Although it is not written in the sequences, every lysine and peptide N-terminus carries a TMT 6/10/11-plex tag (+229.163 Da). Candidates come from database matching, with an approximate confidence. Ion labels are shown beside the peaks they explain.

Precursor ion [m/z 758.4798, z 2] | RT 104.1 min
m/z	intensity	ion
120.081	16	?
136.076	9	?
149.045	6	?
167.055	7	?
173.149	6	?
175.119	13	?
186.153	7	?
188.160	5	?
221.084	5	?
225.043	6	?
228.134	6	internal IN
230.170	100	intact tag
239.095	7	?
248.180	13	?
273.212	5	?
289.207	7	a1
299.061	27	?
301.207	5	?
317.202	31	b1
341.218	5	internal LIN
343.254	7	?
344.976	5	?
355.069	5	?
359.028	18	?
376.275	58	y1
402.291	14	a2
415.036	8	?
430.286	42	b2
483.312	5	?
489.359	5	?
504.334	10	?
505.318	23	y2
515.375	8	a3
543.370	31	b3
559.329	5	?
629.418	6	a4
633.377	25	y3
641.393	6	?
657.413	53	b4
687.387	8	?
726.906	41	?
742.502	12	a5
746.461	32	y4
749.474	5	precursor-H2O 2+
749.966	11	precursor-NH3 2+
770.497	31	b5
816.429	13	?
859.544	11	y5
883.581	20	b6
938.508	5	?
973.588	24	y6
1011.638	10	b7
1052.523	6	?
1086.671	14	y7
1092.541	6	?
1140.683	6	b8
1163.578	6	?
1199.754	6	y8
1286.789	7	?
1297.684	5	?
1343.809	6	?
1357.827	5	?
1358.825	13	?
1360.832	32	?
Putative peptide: SLINLLQEK
Certainty: possible
Could also be: SLINILQEK - possible
I/L variants: identical fragment masses.
Measured neutral mass: 1514.945 Da

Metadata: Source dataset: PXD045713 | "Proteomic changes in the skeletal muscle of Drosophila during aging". Sample organism: Drosophila melanogaster. Experimental condition: run type: fraction series; strain: w1118; material: thorax (skeletal muscle), male; mixed conditions: age 1 week and 8 weeks; fraction: 12. Proteolysis: trypsin. Fragmentation was carried out by HCD, with Orbitrap Fusion as the instrument.